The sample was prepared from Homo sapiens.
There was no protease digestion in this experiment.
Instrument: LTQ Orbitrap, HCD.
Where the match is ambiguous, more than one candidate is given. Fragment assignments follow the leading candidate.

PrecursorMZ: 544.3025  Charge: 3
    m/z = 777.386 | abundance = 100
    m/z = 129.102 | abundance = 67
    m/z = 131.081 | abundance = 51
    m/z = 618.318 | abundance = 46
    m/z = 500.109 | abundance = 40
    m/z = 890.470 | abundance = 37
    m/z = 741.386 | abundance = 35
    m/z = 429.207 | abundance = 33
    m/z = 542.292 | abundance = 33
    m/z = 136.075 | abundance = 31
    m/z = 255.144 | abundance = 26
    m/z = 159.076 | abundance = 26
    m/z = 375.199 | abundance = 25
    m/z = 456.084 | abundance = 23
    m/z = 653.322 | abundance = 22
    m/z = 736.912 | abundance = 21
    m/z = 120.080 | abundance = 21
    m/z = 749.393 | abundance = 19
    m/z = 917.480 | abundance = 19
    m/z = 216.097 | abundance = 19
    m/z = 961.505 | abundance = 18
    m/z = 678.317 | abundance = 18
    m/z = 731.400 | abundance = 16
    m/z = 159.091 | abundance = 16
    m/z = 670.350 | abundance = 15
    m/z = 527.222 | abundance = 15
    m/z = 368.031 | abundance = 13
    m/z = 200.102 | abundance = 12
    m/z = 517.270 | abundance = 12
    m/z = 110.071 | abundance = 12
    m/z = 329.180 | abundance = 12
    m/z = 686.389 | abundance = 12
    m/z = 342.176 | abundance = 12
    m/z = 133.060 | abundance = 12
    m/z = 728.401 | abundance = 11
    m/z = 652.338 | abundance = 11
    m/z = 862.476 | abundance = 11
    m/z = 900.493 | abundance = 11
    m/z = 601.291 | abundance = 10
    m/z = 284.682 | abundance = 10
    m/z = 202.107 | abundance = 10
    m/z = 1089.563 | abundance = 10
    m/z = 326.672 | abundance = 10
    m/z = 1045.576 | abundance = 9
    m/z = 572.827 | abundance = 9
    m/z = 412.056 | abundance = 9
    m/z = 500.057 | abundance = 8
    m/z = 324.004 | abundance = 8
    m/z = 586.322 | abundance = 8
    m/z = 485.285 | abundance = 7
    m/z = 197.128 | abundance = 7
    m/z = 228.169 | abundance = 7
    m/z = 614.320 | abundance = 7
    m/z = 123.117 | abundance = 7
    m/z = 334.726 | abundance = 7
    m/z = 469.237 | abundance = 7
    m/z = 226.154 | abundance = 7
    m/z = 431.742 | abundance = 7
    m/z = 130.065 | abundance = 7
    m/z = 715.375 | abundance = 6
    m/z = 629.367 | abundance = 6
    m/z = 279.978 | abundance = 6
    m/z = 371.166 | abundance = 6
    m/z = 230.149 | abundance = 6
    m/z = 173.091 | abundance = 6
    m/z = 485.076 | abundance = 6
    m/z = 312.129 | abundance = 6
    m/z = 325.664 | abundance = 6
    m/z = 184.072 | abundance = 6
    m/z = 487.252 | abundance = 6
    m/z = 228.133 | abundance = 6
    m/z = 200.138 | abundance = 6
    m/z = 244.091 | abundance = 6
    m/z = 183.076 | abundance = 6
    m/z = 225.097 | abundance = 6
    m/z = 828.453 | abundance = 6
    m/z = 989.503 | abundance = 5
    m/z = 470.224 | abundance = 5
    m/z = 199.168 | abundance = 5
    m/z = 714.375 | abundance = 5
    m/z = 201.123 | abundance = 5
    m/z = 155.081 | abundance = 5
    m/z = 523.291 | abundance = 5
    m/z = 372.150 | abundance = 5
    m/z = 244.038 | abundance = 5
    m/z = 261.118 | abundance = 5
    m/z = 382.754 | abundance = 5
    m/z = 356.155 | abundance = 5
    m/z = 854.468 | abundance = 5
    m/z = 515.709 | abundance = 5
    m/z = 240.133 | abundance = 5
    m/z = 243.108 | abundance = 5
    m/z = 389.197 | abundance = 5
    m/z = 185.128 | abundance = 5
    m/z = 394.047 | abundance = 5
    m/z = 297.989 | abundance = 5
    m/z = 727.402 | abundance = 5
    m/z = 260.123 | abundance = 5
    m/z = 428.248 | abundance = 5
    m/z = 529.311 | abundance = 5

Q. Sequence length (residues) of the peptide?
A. The peptide has 14 residues.

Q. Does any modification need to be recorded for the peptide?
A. Modifications to report: none.

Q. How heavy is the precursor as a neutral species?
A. Neutral mass: 1629.886 Da; formula: (m/z − 1.00728) × 3.

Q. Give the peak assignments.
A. 133.060 y1 +N, 261.118 y2 +Q, 517.270 y4 +KQ, 618.318 y5 +T, 731.400 y6 +I, 917.480 y7 +W, 1045.576 y8 +K, 523.291 y8++, 572.827 y9++ +V, 629.367 y10++ +I, 686.389 y11++ +N, 736.912 y12++ +T, 159.076 b2 +SA, 260.123 b3 +T, 487.252 b5 +NI, 586.322 b6 +V, 900.493 b8 +KW, 243.108 y2-H2O, 244.091 y2-NH3, 371.166 y3-H2O, 372.150 y3-NH3, 601.291 y5-NH3, 714.375 y6-NH3, 728.401 y12-NH3++, 356.155 b4-H2O, 469.237 b5-H2O, 470.224 b5-NH3, 131.081 a2, 329.180 int. TNI, 428.248 int. TNIV, 529.311 int. KWIT, 159.091 immonium W

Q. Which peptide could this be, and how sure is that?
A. SATNIVKWITKQQN
Match confidence: high, 99%
Close rivals: nothing close
Another precursor seems to contribute: YGTREAVIAQISSHV, charge 3, m/z 544.29; its peaks: 255.144 y2, 342.176 y3, 429.207 y4, 542.292 y5, 670.350 y6, 678.317 b6, 741.386 y7, 777.386 b7, 854.468 y8, 890.470 b8, 961.505 b9, 1089.563 b10